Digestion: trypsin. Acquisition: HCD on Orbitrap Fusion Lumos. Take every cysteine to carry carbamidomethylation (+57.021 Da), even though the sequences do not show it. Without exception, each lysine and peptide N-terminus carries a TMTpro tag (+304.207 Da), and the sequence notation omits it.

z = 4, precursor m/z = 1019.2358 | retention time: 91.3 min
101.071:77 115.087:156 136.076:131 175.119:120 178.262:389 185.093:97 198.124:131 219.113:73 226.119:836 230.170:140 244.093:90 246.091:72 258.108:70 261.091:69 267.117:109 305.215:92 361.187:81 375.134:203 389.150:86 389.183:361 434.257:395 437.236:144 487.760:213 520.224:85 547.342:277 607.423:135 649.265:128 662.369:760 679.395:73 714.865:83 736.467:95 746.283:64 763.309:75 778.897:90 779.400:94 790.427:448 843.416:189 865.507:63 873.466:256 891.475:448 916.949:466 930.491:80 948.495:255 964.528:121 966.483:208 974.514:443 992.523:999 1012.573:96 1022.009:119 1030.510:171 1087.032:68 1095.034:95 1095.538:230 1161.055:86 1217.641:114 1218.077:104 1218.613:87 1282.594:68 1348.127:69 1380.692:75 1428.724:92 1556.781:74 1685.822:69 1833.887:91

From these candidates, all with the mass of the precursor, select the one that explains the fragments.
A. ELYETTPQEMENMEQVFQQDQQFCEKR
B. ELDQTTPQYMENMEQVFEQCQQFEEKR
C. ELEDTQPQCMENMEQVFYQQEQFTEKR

Answer: B, ELDQTTPQYMENMEQVFEQCQQFEEKR. The b and y ion matches total 5 for A, 23 for B and 5 for C.

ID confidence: 0.99
Interpreted peaks: 175.119: y1 | 607.423: y2 | 736.467: y3 | 865.507: y4 | 1012.573: y5 | 1428.724: y8 | 714.865: y8(2+) | 1556.781: y9 | 778.897: y9(2+) | 1685.822: y10 | 843.416: y10(2+) | 916.949: y11(2+) | 966.483: y12(2+) | 1030.510: y13(2+) | 1095.034: y14(2+) | 434.257: b1 | 547.342: b2 | 662.369: b3 | 790.427: b4 | 891.475: b5 | 992.523: b6 | 1217.641: b8 | 1380.692: b9 | 1022.009: y13-NH3(2+) | 873.466: b5-H2O | 974.514: b6-H2O | 964.528: a6 | 198.124: internal PQ-CO | 226.119: internal PQ | 244.093: internal DQ | 246.091: internal NM | 258.108: internal EQ | 261.091: internal ME | 375.134: internal MEN | 389.150: internal MEQ | 389.183: internal PQY | 520.224: internal PQYM | 649.265: internal PQYME | 763.309: internal PQYMEN | 101.071: imm. Q | 136.076: imm. Y | 305.215: tag ion | 779.400: y9(2+)+i | 1095.538: y14(2+)+i